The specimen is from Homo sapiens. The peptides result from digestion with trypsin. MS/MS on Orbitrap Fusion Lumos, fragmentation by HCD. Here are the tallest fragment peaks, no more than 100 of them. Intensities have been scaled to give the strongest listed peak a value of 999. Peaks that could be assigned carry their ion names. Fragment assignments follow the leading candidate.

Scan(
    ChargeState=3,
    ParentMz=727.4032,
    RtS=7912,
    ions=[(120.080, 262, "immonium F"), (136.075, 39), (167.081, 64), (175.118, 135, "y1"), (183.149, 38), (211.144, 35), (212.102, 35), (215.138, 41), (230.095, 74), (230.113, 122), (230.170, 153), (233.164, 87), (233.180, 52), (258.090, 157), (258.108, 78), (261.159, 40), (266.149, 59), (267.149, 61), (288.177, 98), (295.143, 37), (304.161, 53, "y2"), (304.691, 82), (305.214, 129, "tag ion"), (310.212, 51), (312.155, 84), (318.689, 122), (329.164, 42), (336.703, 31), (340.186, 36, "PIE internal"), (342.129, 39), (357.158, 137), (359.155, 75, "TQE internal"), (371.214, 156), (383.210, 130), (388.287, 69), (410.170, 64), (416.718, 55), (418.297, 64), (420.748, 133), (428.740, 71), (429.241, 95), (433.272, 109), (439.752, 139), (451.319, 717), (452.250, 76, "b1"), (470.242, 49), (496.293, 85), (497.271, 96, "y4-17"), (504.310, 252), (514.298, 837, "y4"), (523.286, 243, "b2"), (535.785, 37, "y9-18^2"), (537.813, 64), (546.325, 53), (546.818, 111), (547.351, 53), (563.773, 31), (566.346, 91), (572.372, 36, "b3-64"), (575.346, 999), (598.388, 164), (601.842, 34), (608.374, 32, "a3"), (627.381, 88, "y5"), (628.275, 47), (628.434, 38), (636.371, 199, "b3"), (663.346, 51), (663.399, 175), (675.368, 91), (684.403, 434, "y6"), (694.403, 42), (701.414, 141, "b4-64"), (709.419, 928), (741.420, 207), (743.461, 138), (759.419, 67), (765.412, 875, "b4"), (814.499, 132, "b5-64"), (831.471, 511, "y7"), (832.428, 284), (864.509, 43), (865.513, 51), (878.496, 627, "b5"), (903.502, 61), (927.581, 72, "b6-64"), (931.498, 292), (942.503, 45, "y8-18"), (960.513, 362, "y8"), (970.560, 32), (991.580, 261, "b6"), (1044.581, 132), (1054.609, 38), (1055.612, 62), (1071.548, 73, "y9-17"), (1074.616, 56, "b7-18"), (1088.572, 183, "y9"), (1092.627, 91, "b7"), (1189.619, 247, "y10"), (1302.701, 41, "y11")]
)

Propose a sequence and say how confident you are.
[TMTpro]-M[Oxidation]ALELLTQEFGIPIER (0.99)

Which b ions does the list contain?
b1, b2, b3, b4, b5, b6 and b7.

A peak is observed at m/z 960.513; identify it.
Ion: y8. m/z: 960.513. Corresponds to the last 8 residues (EFGIPIER), charge 1+.

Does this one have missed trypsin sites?
None present.

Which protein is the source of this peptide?
Alanine--tRNA ligase, cytoplasmic (AARS1, P49588), residues 117 to 132.